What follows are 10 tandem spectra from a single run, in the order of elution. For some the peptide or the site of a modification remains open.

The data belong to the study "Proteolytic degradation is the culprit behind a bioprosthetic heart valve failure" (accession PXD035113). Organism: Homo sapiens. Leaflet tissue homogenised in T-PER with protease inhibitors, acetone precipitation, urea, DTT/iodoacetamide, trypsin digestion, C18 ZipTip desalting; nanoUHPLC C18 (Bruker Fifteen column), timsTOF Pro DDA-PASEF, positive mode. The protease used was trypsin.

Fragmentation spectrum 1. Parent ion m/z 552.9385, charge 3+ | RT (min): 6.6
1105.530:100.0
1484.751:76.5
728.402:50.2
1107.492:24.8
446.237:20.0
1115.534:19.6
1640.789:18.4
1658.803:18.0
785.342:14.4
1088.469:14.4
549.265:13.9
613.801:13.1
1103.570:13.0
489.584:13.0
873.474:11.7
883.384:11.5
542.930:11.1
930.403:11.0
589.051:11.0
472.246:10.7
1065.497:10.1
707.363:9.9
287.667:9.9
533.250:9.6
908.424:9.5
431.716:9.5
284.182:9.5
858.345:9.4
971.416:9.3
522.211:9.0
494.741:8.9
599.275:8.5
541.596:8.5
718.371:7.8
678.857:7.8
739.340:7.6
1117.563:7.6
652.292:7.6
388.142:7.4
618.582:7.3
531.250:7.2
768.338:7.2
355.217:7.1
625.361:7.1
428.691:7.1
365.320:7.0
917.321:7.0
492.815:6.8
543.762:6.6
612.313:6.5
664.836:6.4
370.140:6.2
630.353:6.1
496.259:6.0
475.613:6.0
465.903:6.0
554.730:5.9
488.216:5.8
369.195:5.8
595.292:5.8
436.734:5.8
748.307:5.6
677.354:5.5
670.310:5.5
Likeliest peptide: GDAGP[Oxidation]KGADGSPGKDGVR
Confidence in the match: likely
Measured neutral mass: 1655.794 Da
Labelled peaks: 287.667 is y5^2; 436.734 is y9^2; 446.237 is y4; 549.265 is y12-H2O^2; 599.275 is b7; 613.801 is y13-NH3^2; 652.292 is b8-H2O; 670.310 is b8; 678.857 is y14^2; 707.363 is y15^2; 728.402 is y7; 785.342 is b9; 1115.534 is y12; 1484.751 is y16

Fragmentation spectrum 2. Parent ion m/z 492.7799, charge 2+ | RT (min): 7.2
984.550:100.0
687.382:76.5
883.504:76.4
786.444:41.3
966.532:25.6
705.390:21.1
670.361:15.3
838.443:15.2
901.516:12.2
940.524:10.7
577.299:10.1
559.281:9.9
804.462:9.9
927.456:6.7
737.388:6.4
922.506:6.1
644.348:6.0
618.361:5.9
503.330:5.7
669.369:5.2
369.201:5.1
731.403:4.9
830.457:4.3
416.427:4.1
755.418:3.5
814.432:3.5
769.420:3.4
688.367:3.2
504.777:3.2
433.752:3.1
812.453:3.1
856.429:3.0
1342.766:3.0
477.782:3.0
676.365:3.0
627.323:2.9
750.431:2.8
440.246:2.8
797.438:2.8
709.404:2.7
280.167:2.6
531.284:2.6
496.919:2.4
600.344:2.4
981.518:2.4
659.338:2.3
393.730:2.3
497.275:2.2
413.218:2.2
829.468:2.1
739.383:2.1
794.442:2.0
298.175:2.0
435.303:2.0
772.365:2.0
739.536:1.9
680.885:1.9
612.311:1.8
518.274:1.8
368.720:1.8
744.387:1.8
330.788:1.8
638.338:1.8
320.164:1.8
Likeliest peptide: unknown
Measured neutral mass: 983.545 Da

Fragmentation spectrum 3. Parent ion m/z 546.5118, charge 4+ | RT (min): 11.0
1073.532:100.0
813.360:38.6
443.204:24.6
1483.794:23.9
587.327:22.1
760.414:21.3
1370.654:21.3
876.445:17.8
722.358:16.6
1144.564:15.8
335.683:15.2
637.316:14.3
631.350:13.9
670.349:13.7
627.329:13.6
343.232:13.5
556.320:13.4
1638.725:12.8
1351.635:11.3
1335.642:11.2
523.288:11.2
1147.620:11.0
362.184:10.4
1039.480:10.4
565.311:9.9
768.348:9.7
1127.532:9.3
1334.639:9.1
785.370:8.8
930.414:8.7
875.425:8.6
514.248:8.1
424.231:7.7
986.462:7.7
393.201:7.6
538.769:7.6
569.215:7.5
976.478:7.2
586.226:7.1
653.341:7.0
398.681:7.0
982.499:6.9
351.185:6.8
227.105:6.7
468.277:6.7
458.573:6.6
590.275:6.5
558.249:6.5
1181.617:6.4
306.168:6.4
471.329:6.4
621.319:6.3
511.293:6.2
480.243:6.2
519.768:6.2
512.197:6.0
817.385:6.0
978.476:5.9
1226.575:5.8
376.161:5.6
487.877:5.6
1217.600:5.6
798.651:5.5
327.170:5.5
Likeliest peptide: NLREGT[Dehydrated]C[Carbamidomethyl]PEAPTDEC[Carbamidomethyl]KPVK
Confidence in the match: toss-up
Next best: NLRE[Dehydrated]GTC[Carbamidomethyl]PEAPTDEC[Carbamidomethyl]KPVK [long shot]
Positional isomers that this scan does not fully resolve.
Measured neutral mass: 2182.018 Da
Labelled peaks for the first candidate: 327.170 is b6^2; 343.232 is y3; 398.681 is b7-NH3^2; 471.329 is y4; 631.350 is y5; 637.316 is y11^2; 653.341 is b6; 760.414 is y6; 785.370 is a7; 813.360 is b7; 875.425 is y7; 976.478 is y8; 1039.480 is b9; 1073.532 is y9; 1127.532 is y10-NH3; 1144.564 is y10; 1370.654 is y12

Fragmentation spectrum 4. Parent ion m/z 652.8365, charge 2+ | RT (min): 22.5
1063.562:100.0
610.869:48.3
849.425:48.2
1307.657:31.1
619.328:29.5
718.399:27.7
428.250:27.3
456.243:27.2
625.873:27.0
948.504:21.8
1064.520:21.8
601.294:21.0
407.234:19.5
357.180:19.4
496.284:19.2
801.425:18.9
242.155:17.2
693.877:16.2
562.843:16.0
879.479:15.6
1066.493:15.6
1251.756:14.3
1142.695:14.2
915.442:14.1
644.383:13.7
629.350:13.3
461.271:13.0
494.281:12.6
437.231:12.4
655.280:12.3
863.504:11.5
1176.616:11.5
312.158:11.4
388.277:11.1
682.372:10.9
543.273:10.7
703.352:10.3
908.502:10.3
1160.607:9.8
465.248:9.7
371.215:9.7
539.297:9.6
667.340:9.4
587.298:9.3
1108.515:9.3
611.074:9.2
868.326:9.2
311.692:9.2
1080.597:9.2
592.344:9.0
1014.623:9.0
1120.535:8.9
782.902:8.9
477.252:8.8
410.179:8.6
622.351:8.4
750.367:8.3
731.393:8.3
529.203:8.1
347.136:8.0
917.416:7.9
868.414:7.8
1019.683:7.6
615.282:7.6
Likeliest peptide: [Carbamidomethyl]-ALDVMVSTFHK
Confidence in the match: likely
Measured neutral mass: 1303.658 Da
Labelled peaks: 242.155 is b2; 357.180 is b3; 428.250 is a4; 456.243 is b4; 587.298 is b5; 619.328 is y5; 718.399 is y6; 849.425 is y7; 948.504 is y8; 1176.616 is y10

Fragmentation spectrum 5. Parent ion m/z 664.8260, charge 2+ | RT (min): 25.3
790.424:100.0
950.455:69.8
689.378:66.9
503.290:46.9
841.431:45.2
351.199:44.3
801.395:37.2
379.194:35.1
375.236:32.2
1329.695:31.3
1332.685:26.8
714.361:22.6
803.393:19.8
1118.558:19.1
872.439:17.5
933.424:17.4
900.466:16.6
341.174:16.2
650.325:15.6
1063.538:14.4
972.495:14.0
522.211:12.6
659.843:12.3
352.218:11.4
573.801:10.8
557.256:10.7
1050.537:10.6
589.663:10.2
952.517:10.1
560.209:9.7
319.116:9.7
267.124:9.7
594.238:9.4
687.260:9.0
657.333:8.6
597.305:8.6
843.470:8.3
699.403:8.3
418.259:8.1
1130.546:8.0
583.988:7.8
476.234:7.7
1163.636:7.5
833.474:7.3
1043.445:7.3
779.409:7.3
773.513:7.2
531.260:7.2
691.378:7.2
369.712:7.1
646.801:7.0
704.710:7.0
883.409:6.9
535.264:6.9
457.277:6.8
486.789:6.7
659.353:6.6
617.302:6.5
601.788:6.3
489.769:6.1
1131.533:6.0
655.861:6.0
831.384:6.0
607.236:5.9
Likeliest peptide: [Glu->pyro-Glu]-EPGLC[Carbamidomethyl]TWQSLR
Confidence in the match: likely
Measured neutral mass: 1327.637 Da
Labelled peaks: 375.236 is y3; 379.194 is b4; 503.290 is y4; 689.378 is y5; 790.424 is y6; 933.424 is y7-NH3; 950.455 is y7; 1063.538 is y8

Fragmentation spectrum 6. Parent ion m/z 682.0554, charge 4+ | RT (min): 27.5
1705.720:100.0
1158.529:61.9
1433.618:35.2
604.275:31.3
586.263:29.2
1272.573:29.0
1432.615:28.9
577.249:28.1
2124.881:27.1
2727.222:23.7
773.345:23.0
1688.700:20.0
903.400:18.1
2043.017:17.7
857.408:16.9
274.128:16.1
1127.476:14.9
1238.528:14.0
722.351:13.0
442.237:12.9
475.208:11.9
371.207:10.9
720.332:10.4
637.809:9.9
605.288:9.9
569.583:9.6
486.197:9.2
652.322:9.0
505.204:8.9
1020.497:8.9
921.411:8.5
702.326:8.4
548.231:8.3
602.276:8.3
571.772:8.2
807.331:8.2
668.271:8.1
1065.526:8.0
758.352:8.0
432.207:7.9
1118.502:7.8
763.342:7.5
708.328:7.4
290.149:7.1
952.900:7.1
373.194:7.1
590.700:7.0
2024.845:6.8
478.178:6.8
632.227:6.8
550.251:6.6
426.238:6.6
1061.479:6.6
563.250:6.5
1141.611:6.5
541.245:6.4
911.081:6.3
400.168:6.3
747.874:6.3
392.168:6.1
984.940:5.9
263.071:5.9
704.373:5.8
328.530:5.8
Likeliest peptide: not identified
Measured neutral mass: 2724.192 Da

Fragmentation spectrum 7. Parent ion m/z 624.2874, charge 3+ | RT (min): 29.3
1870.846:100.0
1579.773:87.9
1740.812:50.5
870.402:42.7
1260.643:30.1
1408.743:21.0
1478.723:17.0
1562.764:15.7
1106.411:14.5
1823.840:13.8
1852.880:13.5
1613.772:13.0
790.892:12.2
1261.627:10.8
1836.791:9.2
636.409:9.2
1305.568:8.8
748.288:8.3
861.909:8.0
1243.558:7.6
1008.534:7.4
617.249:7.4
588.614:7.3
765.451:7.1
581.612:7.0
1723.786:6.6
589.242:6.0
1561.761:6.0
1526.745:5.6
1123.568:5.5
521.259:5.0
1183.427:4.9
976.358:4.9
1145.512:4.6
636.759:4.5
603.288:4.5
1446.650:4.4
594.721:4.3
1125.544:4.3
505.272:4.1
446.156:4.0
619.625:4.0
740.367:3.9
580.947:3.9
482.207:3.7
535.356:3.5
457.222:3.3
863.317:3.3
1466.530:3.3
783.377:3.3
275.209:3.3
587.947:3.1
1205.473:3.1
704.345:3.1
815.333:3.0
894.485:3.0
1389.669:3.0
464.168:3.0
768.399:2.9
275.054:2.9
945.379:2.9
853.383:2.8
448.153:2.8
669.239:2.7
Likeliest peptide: MC[Carbamidomethyl]TAFHDNEETFLKK
Confidence in the match: near certain
Modified residues: carbamidomethylation on C2
Molecular formula: C81H123N21O26S2
Precursor error: +0.8 ppm
Explained intensity: 57%
Measured neutral mass: 1869.840 Da
Labelled peaks: 275.209 is y2; 446.156 is b4-H2O; 457.222 is TAFH internal; 464.168 is b4; 535.356 is y4; 636.409 is y5; 704.345 is y11^2; 748.288 is b6; 765.451 is y6; 861.909 is y14-NH3^2; 863.317 is b7; 870.402 is y14^2; 894.485 is y7; 1008.534 is y8; 1106.411 is b9; 1123.568 is y9; 1260.643 is y10; 1389.669 is y11-H2O; 1466.530 is b12-NH3; 1478.723 is y12; 1561.761 is y13-H2O; 1562.764 is y13-NH3; 1579.773 is y13; 1870.846 is parent

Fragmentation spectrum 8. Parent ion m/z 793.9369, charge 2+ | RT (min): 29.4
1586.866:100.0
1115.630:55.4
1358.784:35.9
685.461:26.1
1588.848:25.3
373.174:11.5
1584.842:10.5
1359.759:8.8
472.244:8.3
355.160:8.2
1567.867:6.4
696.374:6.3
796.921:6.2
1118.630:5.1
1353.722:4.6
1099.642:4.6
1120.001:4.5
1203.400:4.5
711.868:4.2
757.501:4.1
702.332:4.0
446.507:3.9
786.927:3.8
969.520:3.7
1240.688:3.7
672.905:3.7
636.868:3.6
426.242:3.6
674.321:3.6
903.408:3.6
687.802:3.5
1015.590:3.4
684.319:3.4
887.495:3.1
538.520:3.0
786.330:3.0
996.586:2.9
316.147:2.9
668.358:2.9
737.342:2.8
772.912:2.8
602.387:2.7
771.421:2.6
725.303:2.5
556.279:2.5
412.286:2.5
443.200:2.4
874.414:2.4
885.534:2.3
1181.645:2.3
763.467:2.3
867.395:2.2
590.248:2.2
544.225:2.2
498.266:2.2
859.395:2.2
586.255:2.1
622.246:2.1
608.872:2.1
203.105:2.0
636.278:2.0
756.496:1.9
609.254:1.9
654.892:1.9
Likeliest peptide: DLSGVTEEAPLKLSK
Confidence in the match: near certain
Modified residues: none
Molecular formula: C69H119N17O25
Precursor error: +1.9 ppm
Explained intensity: 52%
Measured neutral mass: 1585.859 Da
Labelled peaks: 316.147 is b3; 355.160 is b4-H2O; 373.174 is b4; 472.244 is b5; 668.358 is b13-H2O^2; 684.319 is b7-H2O; 685.461 is y6; 702.332 is b7; 711.868 is b14-H2O^2; 756.496 is y7; 885.534 is y8; 996.586 is y9-H2O; 1115.630 is y10; 1353.722 is b13; 1586.866 is parent

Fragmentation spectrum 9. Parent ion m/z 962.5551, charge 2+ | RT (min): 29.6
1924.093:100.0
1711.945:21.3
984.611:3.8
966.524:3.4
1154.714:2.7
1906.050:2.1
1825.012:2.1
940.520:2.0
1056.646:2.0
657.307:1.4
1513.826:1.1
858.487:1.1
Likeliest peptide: VLPTETEVAPAKDVTLLK
Confidence in the match: very likely
Modified residues: none
Molecular formula: C87H150N20O28
Precursor error: +1.5 ppm
Explained intensity: 93%
Measured neutral mass: 1923.096 Da
Labelled peaks: 657.307 is PTETEV internal; 984.611 is y9; 1154.714 is y11; 1513.826 is y14; 1711.945 is y16; 1825.012 is y17; 1924.093 is parent

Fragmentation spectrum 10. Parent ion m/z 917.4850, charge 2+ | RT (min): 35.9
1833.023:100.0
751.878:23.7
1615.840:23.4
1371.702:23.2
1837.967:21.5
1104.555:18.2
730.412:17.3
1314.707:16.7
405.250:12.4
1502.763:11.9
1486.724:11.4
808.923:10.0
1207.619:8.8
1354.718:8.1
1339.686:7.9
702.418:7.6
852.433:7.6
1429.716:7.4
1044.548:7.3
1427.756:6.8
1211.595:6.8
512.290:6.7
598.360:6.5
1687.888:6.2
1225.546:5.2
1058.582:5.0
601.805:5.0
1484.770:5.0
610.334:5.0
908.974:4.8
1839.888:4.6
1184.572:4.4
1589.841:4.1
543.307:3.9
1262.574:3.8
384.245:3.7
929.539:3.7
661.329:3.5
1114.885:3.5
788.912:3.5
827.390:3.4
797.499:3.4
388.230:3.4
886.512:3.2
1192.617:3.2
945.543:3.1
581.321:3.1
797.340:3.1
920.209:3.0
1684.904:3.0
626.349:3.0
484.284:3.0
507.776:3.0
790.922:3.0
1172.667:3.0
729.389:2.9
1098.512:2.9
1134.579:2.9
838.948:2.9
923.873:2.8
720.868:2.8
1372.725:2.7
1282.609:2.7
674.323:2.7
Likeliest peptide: KIYPTVNC[Carbamidomethyl]QPLGMISL
Confidence in the match: very likely
Modified residues: carbamidomethylation on C8
Molecular formula: C82H136N20O23S2
Precursor error: +1.4 ppm
Explained intensity: 37%
Measured neutral mass: 1832.955 Da
Labelled peaks: 388.230 is b3-NH3; 405.250 is b3; 484.284 is b4-H2O; 512.290 is PLGMI internal; 702.418 is b6; 730.412 is y7; 751.878 is b13^2; 908.974 is parent-NH3^2; 1104.555 is b9; 1184.572 is b10-NH3; 1314.707 is b11; 1371.702 is b12; 1429.716 is y13; 1502.763 is b13; 1615.840 is b14; 1687.888 is y15-H2O